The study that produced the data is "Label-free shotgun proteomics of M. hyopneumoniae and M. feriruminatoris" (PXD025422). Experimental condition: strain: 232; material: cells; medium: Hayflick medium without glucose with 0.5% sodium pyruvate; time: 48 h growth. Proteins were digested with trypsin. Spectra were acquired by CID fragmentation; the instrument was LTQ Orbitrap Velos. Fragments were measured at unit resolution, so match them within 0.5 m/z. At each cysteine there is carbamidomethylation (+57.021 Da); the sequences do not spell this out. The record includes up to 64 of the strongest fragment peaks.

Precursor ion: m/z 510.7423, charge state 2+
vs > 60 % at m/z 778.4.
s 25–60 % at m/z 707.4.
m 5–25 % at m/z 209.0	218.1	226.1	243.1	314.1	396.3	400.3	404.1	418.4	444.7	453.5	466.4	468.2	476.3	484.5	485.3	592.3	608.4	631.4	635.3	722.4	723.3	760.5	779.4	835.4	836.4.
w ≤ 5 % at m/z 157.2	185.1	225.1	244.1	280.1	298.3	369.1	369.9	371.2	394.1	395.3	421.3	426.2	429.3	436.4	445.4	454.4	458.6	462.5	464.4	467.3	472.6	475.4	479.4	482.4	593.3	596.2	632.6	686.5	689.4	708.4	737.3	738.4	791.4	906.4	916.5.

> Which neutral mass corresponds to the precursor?
Result 1019.470 Da; calc: (m/z − 1.00728) × 2.

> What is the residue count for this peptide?
Residue count: 9.

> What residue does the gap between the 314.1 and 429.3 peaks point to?
The spacing comes out at 115.2. That corresponds to aspartate (D), residue mass 115.0.

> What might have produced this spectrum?
NQADTSWAK - very high

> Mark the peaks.
  218.1 y2
  225.1 b2-H2O
  226.1 b2-NH3
  243.1 b2
  314.1 b3
  429.3 b4
  444.7 y8-H2O++
  592.3 y5
  593.3 y5 13C
  689.4 y6-H2O
  707.4 y6
  708.4 y6 13C
  778.4 y7
  779.4 y7 13C
  906.4 y8

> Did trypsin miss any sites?
Missed sites: 0.

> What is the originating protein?
DUF1410 domain-containing protein (mhp446, Q600K9, Mesomycoplasma hyopneumoniae), residues 73 to 81.